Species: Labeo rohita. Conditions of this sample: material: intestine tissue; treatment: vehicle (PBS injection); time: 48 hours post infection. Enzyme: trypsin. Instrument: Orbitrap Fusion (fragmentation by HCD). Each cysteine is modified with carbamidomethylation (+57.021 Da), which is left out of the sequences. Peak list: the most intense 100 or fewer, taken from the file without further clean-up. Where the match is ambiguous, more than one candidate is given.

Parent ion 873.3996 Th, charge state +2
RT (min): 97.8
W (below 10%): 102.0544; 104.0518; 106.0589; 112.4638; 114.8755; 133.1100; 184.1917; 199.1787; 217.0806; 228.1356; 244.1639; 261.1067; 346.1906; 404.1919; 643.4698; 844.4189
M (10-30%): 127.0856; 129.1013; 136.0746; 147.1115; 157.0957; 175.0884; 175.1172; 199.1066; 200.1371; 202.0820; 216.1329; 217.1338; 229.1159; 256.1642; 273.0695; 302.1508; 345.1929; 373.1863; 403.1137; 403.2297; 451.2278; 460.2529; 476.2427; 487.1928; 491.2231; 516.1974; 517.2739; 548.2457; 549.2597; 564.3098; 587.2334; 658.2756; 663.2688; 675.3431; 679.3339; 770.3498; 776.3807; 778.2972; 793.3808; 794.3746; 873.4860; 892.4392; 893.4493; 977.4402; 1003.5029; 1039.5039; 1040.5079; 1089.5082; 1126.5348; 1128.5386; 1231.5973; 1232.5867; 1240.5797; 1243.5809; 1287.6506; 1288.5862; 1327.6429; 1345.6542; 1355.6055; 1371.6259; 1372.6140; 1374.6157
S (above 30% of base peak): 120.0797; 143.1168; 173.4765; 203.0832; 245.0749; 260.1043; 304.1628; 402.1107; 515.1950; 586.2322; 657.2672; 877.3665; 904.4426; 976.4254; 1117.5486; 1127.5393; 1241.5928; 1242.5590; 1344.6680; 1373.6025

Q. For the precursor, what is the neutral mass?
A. 1744.785 Da, which is the difference m/z − 1.00728 multiplied by 2.

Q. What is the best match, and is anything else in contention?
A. AMGVM[+15.9949]NSFVNDIFER (0.99)

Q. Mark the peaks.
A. 260.1043 (b3), 304.1628 (y2), 120.0797 (imm F), 203.0832 (b2), 564.3098 (y4), 1040.5079 (y8 iso1), 1126.5348 (y9), 175.1172 (y1), 793.3808 (y6), 175.0884 (a2), 1039.5039 (y8), 1240.5797 (y10), 451.2278 (y3), 892.4392 (y7), 679.3339 (y5), 261.1067 (b3 iso1), 102.0544 (imm E), 104.0518 (imm M)

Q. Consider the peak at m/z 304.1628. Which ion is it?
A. mz=304.1628; ion=y2; description=the last 2 residues (ER), charge 1+

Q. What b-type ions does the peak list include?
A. b2 and b3.

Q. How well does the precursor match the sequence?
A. Expected m/z 873.4029; deviation -3.8 ppm.